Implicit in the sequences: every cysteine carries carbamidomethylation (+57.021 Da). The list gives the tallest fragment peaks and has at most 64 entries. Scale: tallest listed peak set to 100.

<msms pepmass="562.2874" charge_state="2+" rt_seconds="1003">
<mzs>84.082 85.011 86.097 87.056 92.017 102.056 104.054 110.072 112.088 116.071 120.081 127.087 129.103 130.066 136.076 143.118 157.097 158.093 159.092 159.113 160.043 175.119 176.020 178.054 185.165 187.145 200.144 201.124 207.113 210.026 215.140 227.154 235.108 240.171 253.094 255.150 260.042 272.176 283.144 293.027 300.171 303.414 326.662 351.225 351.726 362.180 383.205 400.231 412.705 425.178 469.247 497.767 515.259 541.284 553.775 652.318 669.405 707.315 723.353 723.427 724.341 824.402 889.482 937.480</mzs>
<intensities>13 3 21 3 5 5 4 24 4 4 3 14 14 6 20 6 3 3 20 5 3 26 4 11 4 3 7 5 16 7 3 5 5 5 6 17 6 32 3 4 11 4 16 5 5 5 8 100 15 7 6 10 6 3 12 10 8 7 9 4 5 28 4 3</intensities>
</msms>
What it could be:
- WLTAHDPGAR (prob. 0.99)
Elemental formula: C50H74N16O14
Calculated mass: 1122.5570 Da
Cleavages seen: 7 of 9
Stretches of unproven order: P7-A9
Fragment assignments: 400.231 y4 | 272.176 a2 | 824.402 y8 | 175.119 y1 | 110.072 immonium H | 86.097 immonium L/I | 159.092 immonium W | 326.662 y6^2 | 412.705 y8^2 | 553.775 precursor-NH3^2 | 300.171 b2 | 652.318 y6 | 723.353 y7 | 383.205 b3-H2O | 425.178 internal TAHD | 469.247 y9^2 | 253.094 internal HD | 515.259 y5 | 362.180 y7^2 | 724.341 b6 | 112.088 immonium R-NH3 | 158.093 y1-NH3 | 215.140 internal LT | 937.480 y9 | 187.145 internal LT-CO

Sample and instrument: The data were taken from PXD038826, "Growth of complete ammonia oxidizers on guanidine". The specimen is from Candidatus Nitrospira inopinata. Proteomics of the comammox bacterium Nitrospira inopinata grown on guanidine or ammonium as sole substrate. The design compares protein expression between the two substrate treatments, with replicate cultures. Protease for the digest: trypsin. MS2 spectra: HCD, acquired on Q Exactive HF.